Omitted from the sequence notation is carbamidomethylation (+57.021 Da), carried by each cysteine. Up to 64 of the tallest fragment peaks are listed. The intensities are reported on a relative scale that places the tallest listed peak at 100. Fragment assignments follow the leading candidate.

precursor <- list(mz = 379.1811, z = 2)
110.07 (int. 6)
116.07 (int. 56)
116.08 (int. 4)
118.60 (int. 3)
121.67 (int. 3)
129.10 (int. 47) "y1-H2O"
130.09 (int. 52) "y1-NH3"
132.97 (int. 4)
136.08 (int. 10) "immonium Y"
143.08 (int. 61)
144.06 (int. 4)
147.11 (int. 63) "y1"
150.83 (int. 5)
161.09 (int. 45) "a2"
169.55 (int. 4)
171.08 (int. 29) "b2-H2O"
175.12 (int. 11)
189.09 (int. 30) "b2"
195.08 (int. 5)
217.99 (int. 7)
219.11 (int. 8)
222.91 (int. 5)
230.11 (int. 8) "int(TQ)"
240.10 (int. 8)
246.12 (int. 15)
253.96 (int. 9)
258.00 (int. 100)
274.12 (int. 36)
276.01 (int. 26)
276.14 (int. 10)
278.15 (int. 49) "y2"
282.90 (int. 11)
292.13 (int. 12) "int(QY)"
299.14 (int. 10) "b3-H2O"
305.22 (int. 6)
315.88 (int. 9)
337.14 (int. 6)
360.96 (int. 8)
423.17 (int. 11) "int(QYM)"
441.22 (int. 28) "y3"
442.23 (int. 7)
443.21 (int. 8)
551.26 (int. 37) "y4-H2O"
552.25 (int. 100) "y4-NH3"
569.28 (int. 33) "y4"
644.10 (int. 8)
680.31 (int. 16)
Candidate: STQYMK - high
Molecular formula: C32H52N8O11S; Calculated mass: 756.3476 Da; Precursor error: +0.0 ppm; Matched intensity: 55%; Bonds covered: 4 of 5; Organism: Homo sapiens; Neutral mass: 756.348 Da

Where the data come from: The material is from Homo sapiens. The protease here was trypsin. The spectra were recorded with HCD fragmentation.